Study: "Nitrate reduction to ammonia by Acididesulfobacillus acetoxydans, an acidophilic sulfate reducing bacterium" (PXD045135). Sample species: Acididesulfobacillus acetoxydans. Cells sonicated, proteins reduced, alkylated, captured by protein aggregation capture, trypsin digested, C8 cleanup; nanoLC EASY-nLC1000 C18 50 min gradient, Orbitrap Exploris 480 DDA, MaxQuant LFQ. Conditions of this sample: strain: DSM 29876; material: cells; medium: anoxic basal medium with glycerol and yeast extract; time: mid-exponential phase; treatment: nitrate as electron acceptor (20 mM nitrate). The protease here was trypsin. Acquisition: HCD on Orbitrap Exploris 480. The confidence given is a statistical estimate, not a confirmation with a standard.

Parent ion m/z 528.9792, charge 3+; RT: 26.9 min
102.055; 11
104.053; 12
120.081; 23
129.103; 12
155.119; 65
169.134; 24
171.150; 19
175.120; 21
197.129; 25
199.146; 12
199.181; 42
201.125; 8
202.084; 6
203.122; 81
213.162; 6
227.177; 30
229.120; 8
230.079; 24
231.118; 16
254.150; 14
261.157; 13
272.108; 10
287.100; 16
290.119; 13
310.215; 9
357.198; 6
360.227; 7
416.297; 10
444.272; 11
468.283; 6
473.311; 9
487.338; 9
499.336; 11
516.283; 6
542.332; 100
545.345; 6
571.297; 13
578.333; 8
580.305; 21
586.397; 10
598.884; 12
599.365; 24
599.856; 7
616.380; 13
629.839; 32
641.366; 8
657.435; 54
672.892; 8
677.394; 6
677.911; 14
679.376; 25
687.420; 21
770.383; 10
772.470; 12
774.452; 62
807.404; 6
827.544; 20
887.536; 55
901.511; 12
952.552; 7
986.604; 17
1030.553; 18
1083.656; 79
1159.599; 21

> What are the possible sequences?
VMGTLPVLSAAEIKR
Reliability: 0.99

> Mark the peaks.
102.055 (immonium E), 104.053 (immonium M), 169.134 (int PV-CO), 175.120 (y1), 197.129 (int PV), 201.125 (int LS), 203.122 (a2), 213.162 (int VL), 231.118 (b2), 272.108 (int MGT-H2O), 290.119 (int MGT), 310.215 (int LPV), 416.297 (y3), 444.272 (y8^2), 468.283 (int PVLSA), 542.332 (y10^2), 545.345 (y4), 616.380 (y5), 677.911 (y13^2), 687.420 (y6), 774.452 (y7), 887.536 (y8), 986.604 (y9), 1083.656 (y10)
Likely interfering peptide: NDGIAILVGGK, charge 2, m/z 528.81; its peaks: 230.079 (b2), 261.157 (y3), 287.100 (b3), 360.227 (y4), 473.311 (y5), 586.397 (y6), 657.435 (y7), 827.544 (y9)